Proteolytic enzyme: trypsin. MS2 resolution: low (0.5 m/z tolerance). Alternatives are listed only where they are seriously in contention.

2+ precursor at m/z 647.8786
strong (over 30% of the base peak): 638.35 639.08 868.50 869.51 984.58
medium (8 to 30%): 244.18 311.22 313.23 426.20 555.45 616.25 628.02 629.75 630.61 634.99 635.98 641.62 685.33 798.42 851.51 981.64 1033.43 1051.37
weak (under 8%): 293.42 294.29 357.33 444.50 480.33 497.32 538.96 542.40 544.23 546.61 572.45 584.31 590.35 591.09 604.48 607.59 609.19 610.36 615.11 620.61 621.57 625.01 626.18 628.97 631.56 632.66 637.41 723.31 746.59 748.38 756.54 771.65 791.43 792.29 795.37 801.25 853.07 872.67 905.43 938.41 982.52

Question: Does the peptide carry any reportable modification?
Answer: None.

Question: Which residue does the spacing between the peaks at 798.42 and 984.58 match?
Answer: Peak-to-peak difference 186.16; matches tryptophan (W), residue mass 186.08.

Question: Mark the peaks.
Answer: 244.18 [y2], 357.33 [y3], 572.45 [y5], 685.33 [y6], 798.42 [y7], 984.58 [y8], 311.22 [b3], 497.32 [b4], 610.36 [b5], 723.31 [b6], 851.51 [b7], 938.41 [b8], 1051.37 [b9], 426.20 [y4-H2O], 555.45 [y5-NH3], 480.33 [b4-NH3], 1033.43 [b9-H2O], 639.08 [precursor-H2O²⁺]

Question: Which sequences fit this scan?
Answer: NPVWIIQSLPK [very strong]

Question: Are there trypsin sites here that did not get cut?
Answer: No missed sites.